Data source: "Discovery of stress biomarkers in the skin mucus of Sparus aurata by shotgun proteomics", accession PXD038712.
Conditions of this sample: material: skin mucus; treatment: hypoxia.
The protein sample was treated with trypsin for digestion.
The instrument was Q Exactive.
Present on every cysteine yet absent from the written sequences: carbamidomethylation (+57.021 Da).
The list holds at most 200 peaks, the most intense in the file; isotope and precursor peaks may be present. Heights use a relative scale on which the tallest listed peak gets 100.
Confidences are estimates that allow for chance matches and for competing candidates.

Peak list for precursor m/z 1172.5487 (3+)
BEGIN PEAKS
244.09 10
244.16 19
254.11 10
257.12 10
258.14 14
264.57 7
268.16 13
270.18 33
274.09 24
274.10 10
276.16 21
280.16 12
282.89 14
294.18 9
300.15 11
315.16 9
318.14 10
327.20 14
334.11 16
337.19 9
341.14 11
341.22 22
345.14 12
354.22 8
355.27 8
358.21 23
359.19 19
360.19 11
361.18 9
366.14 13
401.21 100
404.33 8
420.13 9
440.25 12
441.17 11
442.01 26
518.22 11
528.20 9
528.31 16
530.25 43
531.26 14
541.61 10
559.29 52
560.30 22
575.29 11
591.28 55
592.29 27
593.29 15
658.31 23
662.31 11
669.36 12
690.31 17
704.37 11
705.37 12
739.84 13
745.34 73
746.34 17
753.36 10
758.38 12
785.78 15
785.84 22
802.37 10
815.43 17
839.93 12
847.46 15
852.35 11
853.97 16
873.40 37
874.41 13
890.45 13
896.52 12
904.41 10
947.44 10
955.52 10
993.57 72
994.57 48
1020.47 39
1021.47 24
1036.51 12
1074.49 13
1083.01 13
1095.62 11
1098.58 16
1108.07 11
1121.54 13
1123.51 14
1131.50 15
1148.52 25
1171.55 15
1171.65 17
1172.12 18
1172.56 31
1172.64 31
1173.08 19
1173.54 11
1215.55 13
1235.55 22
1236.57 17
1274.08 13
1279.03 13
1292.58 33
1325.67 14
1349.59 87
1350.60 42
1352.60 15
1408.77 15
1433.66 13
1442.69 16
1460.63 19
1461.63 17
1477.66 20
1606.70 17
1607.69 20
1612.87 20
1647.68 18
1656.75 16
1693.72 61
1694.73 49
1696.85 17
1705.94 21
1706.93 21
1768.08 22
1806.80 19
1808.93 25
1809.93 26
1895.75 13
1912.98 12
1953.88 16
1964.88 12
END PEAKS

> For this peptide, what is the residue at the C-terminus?
Arginine, written R.

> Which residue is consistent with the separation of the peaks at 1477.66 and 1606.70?
The residue mass of glutamate (E) is 129.04, which matches the gap of 129.04.

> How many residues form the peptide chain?
It has 32 residues.

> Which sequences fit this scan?
SFSSEGIMGVQQTPLFISEQGGSQFQSQEPER
How sure: 99%

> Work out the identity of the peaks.
257.12: y4-NH3++ | 274.10: int. SEG | 300.15: int. EGI | 345.14: int. SEQ | 358.21: int. PLF | 401.21: y3 | 440.25: int. QTPL | 530.25: y4 | 531.26: y4 isotope | 658.31: y5 | 690.31: b7-H2O | 745.34: y6 | 746.34: y6 isotope | 873.40: y7 | 874.41: y7 isotope | 1020.47: y8 | 1021.47: y8 isotope | 1123.51: b11 | 1131.50: y9-NH3 | 1148.52: y9 | 1235.55: y10 | 1236.57: y10 isotope | 1292.58: y11 | 1349.59: y12 | 1350.60: y12 isotope | 1352.60: b13 | 1460.63: y13-NH3 | 1461.63: y13-NH3 isotope | 1477.66: y13 | 1606.70: y14 | 1693.72: y15 | 1694.73: y15 isotope | 1806.80: y16 | 1953.88: y17

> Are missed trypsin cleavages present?
Count: 0.

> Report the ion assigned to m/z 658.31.
At m/z 658.31 the ion is y5, which denotes the last 5 residues (QEPER), charge 1+.